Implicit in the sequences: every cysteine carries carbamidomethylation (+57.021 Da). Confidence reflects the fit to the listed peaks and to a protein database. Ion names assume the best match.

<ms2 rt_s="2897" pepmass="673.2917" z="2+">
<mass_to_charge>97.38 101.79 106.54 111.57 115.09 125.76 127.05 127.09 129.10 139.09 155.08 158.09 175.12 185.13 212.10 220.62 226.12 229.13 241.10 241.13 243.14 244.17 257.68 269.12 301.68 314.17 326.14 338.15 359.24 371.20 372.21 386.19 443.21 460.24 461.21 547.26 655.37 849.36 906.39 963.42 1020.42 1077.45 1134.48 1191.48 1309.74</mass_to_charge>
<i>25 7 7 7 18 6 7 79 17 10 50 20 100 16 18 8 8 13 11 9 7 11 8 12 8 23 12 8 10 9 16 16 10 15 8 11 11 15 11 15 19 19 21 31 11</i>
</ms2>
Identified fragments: 175.12 -> y(1) +R, 460.24 -> y(4) +GPM, 547.26 -> y(5) +S, 849.36 -> y(9), 906.39 -> y(10) +G, 963.42 -> y(11) +G, 1020.42 -> y(12) +G, 1077.45 -> y(13) +G, 1134.48 -> y(14) +G, 1191.48 -> y(15) +G, 155.08 -> b(2) +GP, 212.10 -> b(3) +G, 269.12 -> b(4) +G, 326.14 -> b(5) +G, 158.09 -> y(1)-NH3, 386.19 -> y(3)-NH3, 443.21 -> y(4)-NH3, 127.09 -> a(2), 241.13 -> a(4)
Suggested sequence: GPGGGGGGGGGMSGPMR (secure, 99%)
Mods: none | Explained intensity: 62% | Backbone bonds with an ion: 10 of 16 | Residues whose order the peaks leave open: G1-P2, G9-M12, G14-M16

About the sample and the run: Biological source: Chlamydomonas reinhardtii. The sample: strain: M32; genotype: wild type; material: isolated cilia. Protease for the digest: trypsin. Acquisition: HCD on Q Exactive HF.